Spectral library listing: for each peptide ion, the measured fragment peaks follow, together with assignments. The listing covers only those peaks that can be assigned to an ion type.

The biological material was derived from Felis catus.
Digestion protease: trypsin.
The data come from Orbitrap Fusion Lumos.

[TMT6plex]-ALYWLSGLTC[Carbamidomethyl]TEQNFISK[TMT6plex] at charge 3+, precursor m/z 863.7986
376.276 | 100 (y1);
463.308 | 93 (y2);
576.392 | 72 (y3);
763.433 | 70 (b4);
1020.569 | 61 (b7);
230.170 | 57 (intact tag);
876.516 | 46 (b5);
837.501 | 44 (y5);
577.353 | 37 (b3);
1133.654 | 34 (b8);
963.549 | 33 (b6);
723.460 | 28 (y4);
1234.701 | 25 (b9);
120.080 | 24 (immonium F);
414.291 | 22 (b2);
1002.556 | 19 (b7-H2O);
171.112 | 19 (int(GL));
159.091 | 15 (immonium W);
1355.674 | 13 (y9);
948.537 | 11 (y6-NH3);
301.207 | 11 (b1);
262.119 | 9 (int(NF));
133.043 | 9 (immonium C(cam))
Probability correct: 99%

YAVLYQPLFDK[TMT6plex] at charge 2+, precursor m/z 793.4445
848.507 | 100 (y5);
376.276 | 49 (y1);
235.107 | 35 (b2);
230.170 | 34 (intact tag);
334.176 | 27 (b3);
136.075 | 26 (immonium Y);
959.539 | 21 (y6-NH3);
638.371 | 20 (y3);
1139.623 | 15 (y7);
207.112 | 13 (a2);
491.303 | 12 (y2);
292.129 | 12 (int(YQ));
249.159 | 11 (int(LY-CO));
120.080 | 10 (immonium F);
751.454 | 8 (y4);
976.566 | 7 (y6);
277.154 | 7 (int(LY));
211.144 | 7 (int(PL));
958.554 | 7 (y6-H2O);
479.781 | 6 (y6-H2O++);
419.265 | 6 (a4);
447.258 | 5 (b4);
101.071 | 5 (immonium Q);
213.160 | 5 (int(VL));
284.197 | 5 (int(AVL));
405.212 | 4 (int(LYQ));
183.149 | 3 (int(PL-CO));
171.113 | 3 (int(AV))
Probability correct: 99%

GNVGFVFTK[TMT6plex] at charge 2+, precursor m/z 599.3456
624.392 | 100 (y3);
723.460 | 49 (y4);
477.324 | 49 (y2);
376.276 | 37 (y1);
927.549 | 34 (y6);
120.081 | 30 (immonium F);
230.170 | 28 (intact tag);
172.071 | 19 (b2);
870.528 | 18 (y5);
311.135 | 15 (b4-NH3);
249.123 | 13 (int(FT));
557.273 | 10 (b6-NH3);
475.230 | 8 (b5);
458.203 | 8 (b5-NH3);
304.166 | 7 (int(VGF));
328.162 | 7 (b4);
606.381 | 7 (y3-H2O);
447.234 | 7 (a5);
271.140 | 6 (b3);
205.097 | 5 (int(GF))
Probability correct: 99%